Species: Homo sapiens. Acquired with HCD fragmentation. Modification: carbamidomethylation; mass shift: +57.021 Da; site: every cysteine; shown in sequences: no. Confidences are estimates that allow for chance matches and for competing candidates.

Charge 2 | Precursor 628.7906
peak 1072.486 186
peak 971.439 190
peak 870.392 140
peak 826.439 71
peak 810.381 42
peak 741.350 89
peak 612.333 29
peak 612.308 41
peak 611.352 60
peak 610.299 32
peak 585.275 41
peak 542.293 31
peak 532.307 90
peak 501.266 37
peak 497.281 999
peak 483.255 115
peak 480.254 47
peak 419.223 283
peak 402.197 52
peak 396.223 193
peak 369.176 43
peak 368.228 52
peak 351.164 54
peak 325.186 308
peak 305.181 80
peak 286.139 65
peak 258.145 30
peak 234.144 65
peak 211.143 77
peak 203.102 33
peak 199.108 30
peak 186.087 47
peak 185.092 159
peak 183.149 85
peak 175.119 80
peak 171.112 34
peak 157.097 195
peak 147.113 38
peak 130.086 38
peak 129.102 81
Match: SPTTEEDPGPAR
Conf.: very high, 99%
Alternatives: none
Modifications: none; Chemical formula: C51H81N15O22; Calculated mass: 1255.5681 Da; Error: -1.1 ppm; Source protein: CKLF-like MARVEL transmembrane domain-containing protein 6 (CMTM6, Q9NX76); Taxon: Homo sapiens; Order taken from the database: P8-A11
Peaks accounted for:
497.281  y5
157.097  a2
971.439  y9
1072.486  y10
185.092  b2
870.392  y8
741.350  y7
175.119  y1
286.139  b3
480.254  y5-NH3
369.176  b4-H2O
585.275  y11++
612.308  y6
171.112  PT-CO internal
203.102  TT internal
199.108  PT internal
258.145  a3